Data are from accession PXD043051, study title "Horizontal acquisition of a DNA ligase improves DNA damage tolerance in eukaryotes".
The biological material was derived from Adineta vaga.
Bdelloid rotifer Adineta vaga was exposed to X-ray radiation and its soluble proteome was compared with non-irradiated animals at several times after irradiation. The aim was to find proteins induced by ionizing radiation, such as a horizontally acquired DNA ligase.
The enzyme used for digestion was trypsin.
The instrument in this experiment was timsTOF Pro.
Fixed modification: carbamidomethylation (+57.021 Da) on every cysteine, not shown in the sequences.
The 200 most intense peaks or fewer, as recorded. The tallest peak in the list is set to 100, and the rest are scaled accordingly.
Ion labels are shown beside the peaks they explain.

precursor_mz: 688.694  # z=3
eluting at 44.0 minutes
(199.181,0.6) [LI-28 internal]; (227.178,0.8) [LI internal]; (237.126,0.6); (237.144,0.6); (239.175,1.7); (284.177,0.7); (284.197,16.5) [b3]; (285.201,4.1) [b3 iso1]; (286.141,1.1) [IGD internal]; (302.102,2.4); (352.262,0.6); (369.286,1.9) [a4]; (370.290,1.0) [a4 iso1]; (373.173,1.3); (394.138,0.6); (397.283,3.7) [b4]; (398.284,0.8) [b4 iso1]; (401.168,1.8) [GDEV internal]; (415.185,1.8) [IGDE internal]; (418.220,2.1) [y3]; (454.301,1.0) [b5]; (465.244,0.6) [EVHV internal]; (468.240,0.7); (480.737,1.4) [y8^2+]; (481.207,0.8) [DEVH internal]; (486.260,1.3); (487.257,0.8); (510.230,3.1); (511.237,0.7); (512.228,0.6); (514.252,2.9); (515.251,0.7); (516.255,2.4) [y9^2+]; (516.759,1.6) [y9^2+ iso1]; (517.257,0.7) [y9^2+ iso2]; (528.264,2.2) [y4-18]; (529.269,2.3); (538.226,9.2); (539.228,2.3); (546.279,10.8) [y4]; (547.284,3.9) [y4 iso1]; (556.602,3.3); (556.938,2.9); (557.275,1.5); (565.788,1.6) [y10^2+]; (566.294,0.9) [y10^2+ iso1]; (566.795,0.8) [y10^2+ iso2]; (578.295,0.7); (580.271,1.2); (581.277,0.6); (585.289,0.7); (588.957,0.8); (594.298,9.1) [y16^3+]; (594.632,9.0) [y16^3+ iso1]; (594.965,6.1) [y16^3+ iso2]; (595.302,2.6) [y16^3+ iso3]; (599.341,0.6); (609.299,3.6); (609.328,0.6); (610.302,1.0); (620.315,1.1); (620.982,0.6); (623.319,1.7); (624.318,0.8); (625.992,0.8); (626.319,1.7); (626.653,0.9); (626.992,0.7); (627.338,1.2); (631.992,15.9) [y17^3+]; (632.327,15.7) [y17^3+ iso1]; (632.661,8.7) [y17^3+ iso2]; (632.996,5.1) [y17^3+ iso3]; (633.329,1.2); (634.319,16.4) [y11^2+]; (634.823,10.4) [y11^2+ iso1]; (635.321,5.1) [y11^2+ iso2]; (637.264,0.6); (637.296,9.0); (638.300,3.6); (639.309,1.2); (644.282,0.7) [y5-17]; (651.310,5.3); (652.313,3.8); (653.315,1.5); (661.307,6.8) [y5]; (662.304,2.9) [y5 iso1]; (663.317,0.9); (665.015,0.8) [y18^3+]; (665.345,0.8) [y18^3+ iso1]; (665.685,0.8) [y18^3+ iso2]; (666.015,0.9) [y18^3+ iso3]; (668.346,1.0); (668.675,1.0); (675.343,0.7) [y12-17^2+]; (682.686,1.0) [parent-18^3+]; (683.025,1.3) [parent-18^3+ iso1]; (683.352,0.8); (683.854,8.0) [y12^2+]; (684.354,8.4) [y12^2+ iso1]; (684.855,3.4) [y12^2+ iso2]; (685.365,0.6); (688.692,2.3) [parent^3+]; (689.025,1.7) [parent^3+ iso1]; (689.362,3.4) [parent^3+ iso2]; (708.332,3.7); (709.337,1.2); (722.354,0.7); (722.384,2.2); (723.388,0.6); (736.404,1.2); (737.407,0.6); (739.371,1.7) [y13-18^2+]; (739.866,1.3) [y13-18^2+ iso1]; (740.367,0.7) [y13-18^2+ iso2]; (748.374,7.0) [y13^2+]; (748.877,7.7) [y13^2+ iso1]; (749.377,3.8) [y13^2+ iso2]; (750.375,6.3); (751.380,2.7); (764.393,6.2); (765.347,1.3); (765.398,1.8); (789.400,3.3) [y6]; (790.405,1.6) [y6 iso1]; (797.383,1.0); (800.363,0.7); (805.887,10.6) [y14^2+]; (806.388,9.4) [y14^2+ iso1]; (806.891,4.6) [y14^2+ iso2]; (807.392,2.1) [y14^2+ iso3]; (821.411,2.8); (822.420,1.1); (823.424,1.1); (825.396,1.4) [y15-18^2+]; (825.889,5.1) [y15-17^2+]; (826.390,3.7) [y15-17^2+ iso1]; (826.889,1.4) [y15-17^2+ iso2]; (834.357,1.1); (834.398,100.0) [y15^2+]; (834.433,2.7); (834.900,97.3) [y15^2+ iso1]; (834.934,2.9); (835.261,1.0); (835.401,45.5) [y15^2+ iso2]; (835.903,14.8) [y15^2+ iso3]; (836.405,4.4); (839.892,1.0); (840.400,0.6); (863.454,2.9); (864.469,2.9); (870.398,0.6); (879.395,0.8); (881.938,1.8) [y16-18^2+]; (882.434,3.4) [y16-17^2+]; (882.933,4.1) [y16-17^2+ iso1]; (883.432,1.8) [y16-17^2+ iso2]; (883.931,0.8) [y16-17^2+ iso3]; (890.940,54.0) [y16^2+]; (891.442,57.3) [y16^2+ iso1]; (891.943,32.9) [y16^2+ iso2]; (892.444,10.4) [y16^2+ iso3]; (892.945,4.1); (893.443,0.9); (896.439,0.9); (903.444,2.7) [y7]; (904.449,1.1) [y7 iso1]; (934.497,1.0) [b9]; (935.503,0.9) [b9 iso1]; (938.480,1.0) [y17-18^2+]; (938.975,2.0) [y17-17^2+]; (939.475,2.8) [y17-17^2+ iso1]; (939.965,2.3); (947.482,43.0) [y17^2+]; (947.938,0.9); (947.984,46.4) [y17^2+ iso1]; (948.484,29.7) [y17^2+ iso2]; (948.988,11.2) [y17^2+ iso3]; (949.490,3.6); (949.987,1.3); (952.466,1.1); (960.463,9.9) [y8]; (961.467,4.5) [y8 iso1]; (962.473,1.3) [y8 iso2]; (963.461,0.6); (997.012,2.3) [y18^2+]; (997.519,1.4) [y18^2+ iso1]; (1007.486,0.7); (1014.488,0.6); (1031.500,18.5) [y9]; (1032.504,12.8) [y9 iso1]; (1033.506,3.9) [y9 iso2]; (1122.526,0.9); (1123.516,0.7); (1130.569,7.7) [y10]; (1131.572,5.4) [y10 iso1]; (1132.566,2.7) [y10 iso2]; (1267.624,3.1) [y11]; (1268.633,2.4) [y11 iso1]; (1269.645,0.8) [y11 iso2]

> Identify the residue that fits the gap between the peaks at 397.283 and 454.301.
Observed 57.018, residue mass 57.021, matched to glycine (G).

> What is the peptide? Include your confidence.
AVLIGDEVHVAGNKDQWGR (0.99)